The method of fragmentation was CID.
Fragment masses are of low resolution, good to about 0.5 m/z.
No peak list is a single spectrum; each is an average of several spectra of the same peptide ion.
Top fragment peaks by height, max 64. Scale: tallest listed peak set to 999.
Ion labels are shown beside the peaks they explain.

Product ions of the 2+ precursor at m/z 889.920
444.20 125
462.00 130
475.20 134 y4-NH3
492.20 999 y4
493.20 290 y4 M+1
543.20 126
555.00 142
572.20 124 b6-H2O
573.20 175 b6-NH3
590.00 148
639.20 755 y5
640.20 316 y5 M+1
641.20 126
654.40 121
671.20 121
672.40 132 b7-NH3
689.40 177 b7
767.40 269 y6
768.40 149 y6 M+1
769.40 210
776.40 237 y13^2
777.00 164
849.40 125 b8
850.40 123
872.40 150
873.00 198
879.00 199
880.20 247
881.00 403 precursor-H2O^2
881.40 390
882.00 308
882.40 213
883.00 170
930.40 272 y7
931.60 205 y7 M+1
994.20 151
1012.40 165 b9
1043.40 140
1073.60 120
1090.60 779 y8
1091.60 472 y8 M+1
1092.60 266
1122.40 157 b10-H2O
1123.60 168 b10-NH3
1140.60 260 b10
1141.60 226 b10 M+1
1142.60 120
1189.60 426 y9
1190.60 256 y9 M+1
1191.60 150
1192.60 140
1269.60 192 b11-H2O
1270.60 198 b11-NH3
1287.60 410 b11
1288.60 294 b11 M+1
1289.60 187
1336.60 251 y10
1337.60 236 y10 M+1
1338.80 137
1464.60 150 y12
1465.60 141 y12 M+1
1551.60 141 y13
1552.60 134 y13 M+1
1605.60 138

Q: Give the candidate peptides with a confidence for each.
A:
1. VQSGAFVC[Carbamidomethyl]YQFPGYR 0.99

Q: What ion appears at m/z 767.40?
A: m/z 767.40 represents y6, namely the last 6 residues (QFPGYR), charge 1+.

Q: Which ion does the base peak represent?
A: m/z 492.20 is assigned as y4, that is, the last 4 residues (PGYR), charge 1+.

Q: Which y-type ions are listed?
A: y4, y5, y6, y7, y8, y9, y10, y12 and y13.

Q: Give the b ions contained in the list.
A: b7, b8, b9, b10 and b11.